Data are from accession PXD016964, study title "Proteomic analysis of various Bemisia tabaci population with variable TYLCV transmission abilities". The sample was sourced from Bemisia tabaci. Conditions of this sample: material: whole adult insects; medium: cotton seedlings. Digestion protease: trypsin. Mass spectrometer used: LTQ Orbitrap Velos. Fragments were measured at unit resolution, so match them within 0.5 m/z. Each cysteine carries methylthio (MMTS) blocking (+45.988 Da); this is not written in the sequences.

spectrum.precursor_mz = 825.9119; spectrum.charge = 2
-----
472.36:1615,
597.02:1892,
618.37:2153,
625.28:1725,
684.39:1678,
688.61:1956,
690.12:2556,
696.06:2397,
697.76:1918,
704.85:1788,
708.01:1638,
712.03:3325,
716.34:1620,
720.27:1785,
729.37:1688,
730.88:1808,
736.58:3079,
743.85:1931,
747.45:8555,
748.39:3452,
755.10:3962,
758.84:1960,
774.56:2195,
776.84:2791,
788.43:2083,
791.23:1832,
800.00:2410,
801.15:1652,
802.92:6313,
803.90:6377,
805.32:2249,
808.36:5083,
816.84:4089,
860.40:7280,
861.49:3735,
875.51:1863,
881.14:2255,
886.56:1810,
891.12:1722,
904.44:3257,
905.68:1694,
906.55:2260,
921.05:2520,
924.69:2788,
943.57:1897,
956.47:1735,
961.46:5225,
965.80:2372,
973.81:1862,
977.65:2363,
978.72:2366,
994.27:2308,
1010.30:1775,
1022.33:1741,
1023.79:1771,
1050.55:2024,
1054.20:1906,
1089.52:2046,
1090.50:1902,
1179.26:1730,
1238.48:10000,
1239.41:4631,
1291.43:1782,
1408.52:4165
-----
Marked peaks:
mz,ion
618.37,y5
747.45,y6 +E
860.40,y7 +L
961.46,y8 +T
1089.52,y9 +Q
1238.48,y10 +C
1408.52,y12 +GL
704.85,y12(2+)
690.12,b6
791.23,b7 +T
904.44,b8 +L
729.37,y6-H2O
816.84,precursor-H2O(2+)
748.39,y6 iso1
861.49,y7 iso1
1239.41,y10 iso1
Proposed peptide: LEGLCQTLEEQLTK
Conf.: probable
Chemical formula: C69H119N17O25S2
Precursor error: +5.3 ppm
Explained intensity: 37%
Cleavages seen: 7 of 13
Source protein: Prefoldin subunit 2 (BEMITA_LOCUS7248, A0A9P0A7Q5)
Species: Bemisia tabaci
Precursor neutral mass: 1649.809 Da
Residues whose order the peaks leave open: L1-E2, G3-L4, E10-K14